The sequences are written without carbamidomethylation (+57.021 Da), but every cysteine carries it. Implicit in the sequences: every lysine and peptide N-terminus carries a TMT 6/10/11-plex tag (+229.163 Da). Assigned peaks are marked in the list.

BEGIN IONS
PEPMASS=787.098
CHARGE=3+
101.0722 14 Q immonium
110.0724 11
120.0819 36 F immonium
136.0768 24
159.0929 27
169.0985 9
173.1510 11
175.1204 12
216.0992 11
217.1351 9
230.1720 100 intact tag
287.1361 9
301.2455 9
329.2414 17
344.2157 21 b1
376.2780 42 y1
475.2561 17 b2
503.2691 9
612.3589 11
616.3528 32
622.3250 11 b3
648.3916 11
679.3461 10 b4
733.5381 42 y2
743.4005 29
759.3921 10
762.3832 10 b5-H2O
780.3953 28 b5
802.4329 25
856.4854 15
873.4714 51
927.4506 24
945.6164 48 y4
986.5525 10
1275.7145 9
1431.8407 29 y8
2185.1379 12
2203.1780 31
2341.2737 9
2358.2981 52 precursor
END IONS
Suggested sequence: NMFGTFPFNQPDKK with an M+1 precursor
Conf.: 0.90
Also possible: none close
Calculated mass: 2357.2811 Da
Share of listed intensity explained: 51%
Precursor neutral mass: 2358.272 Da (M+1 peak)

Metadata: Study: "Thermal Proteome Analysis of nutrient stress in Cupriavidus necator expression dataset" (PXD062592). The sample under study is from Cupriavidus necator H16. Peptides were generated by digestion with trypsin. Instrument for these spectra: Q Exactive. Processing: isotope clusters collapsed and converted to charge 1; other peaks left as measured.